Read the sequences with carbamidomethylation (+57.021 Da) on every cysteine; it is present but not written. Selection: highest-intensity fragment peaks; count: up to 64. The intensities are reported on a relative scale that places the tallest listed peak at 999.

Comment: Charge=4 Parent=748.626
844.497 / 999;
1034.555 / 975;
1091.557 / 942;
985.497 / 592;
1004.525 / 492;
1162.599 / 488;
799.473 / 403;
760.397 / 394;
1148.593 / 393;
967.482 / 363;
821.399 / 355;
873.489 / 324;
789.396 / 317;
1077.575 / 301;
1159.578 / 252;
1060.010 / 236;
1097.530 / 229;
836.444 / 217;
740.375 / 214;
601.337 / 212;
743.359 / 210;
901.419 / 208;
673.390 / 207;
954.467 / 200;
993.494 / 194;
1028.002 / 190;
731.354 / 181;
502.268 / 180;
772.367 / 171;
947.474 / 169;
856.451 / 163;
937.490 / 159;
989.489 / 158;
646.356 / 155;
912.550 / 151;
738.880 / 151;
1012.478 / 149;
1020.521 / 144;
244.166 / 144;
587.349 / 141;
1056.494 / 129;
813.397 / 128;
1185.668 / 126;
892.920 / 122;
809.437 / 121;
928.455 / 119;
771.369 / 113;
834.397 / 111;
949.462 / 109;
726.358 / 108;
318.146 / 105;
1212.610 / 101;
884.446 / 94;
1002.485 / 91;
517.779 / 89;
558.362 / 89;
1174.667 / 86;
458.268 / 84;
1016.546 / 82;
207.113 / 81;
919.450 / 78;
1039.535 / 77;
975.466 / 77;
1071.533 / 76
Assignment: KFIQENIFGICPHM[Oxidation]TEDNKDLIQGK (0.90)
PTMs: oxidation on M14; Formula: C131H207N35O41S2; Share of listed intensity explained: 22%; Backbone bonds with an ion: 9 of 24; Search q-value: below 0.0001; From protein: Protein disulfide-isomerase A3 (PDIA3, P30101); Location: 234-258; Species: Homo sapiens; Neutral mass: 2990.475 Da; Residues the ladder does not order: K1-E5, F8-G9, P12-D17, N18-K19, L21-K25
Peaks accounted for: 558.362 y5, 673.390 y6, 458.268 y8^2, 821.399 y14^2, 901.419 y15^2, 1060.010 y18^2, 646.356 b5, 760.397 b6, 873.489 b7, 1077.575 b9, 789.396 y14-CH4SO^2, 1028.002 y18-CH4SO^2, 856.451 b7-NH3, 502.268 b8-NH3^2
Another precursor seems to contribute: SFTASCPVSAFVPK (2+), giving 244.166 y2, 844.497 y8, 1004.525 y9, 1091.557 y10, 1162.599 y11

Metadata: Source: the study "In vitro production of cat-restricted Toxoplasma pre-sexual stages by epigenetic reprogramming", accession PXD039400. The study's record names Homo sapiens and Toxoplasma gondii RH. Recorded for this sample: strain: RH AP2XII-1 mAID / AP2XI-2 mAID; material: infected human foreskin fibroblast cells; genotype: AP2XII-1 and AP2XI-2 conditional double knockdown (auxin-inducible degron); treatment: indole-3-acetic acid (AP2 depletion); time: 48 h; medium: DMEM with 10% fetal bovine serum. Proteins were cut into peptides with trypsin. Analysis was carried out on Q Exactive HF.